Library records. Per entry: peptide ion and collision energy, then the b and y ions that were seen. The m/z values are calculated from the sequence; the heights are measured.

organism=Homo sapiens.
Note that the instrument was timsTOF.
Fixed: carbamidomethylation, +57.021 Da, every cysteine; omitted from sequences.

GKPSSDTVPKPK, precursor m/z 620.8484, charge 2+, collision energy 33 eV
469.31  25 "y4"
568.38  93 "y5"
572.27  100 "b6"
669.43  34 "y6"
772.38  63 "b8"
784.46  25 "y7"
871.49  30 "y8"
958.52  89 "y9"
997.53  30 "b10"
1055.57  38 "y10"

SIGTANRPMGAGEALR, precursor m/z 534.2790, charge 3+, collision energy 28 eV
258.14  4 "b3"
359.19  1 "b4"
359.24  5 "y3"
430.23  3 "b5"
451.23  4 "y9²⁺"
488.28  2 "y4"
529.28  8 "y10²⁺"
545.30  5 "y5"
586.30  6 "y11²⁺"
616.34  2 "y6"
621.80  5 "b13²⁺"
621.82  17 "y12²⁺"
672.35  18 "y13²⁺"
673.36  6 "y7"
700.37  2 "b7"
700.86  100 "y14²⁺"
757.40  3 "y15²⁺"
804.40  2 "y8"
901.46  3 "y9"

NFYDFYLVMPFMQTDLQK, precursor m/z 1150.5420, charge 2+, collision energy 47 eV
275.17  96 "y2"
425.18  72 "b3"
540.21  56 "b4"
687.28  42 "b5"
850.34  34 "b6"
963.42  100 "b7"
1062.49  42 "b8"
1107.55  56 "y9"
1193.53  41 "b9"
1238.59  85 "y10"
1337.66  85 "y11"

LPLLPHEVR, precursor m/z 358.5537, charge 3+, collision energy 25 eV
211.14  8 "b2"
270.65  21 "y4²⁺"
274.19  33 "y2"
319.17  17 "y5²⁺"
375.72  35 "y6²⁺"
403.23  28 "y3"
432.26  57 "y7²⁺"
437.31  14 "b4"
480.78  23 "y8²⁺"
540.29  37 "y4"
637.34  100 "y5"
750.43  21 "y6"
863.51  29 "y7"

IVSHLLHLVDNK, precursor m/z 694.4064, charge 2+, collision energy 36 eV
437.25  24 "b4"
475.25  92 "y4"
550.33  34 "b5"
588.34  100 "y5"
663.42  24 "b6"
725.39  38 "y6"
800.48  40 "b7"
838.48  46 "y7"
951.56  42 "y8"
1012.63  21 "b9"
1088.62  56 "y9"
1127.66  41 "b10"
1175.65  37 "y10"

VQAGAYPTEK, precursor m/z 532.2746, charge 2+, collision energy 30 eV
228.13  14 "b2"
299.17  10 "b3"
377.20  13 "y3"
427.23  15 "b5"
474.26  47 "y4"
590.29  5 "b6"
637.32  9 "y5"
687.35  9 "b7"
708.36  8 "y6"
765.38  32 "y7"
788.39  17 "b8"
836.41  100 "y8"
917.44  5 "b9"
964.47  8 "y9"

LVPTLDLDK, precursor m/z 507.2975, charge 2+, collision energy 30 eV
262.14  98 "y2"
375.22  66 "y3"
490.25  49 "y4"
603.33  99 "y5"
704.38  100 "y6"
801.44  89 "y7"
867.48  46 "b8"
900.50  43 "y8"

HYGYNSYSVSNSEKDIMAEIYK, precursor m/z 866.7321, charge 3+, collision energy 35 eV
301.13  43 "b2"
310.18  34 "y2"
358.15  33 "b3"
521.21  46 "b4"
552.30  30 "y4"
555.80  88 "y9²⁺"
623.34  13 "y5"
635.26  32 "b5"
663.83  53 "y11²⁺"
722.29  27 "b6"
754.38  25 "y6"
764.37  52 "y13²⁺"
857.42  39 "y15²⁺"
866.37  50 "b15²⁺"
982.49  27 "y8"
1023.95  46 "b18²⁺"
1039.49  54 "y18²⁺"
1071.45  21 "b9"
1088.47  100 "b19²⁺"
1121.02  34 "y19²⁺"
1145.01  20 "b20²⁺"
1149.53  74 "y20²⁺"
1158.49  25 "b10"
1226.54  24 "b21²⁺"
1231.07  43 "y21²⁺"
1272.53  33 "b11"
1616.70  18 "b14"

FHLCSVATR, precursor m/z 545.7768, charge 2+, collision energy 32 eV
276.17  15 "y2"
285.13  93 "b2"
347.20  17 "y3"
398.22  39 "b3"
446.27  13 "y4"
533.30  31 "y5"
558.25  17 "b4"
645.28  8 "b5"
693.33  100 "y6"
744.35  6 "b6"
806.42  96 "y7"
815.39  8 "b7"
943.48  5 "y8"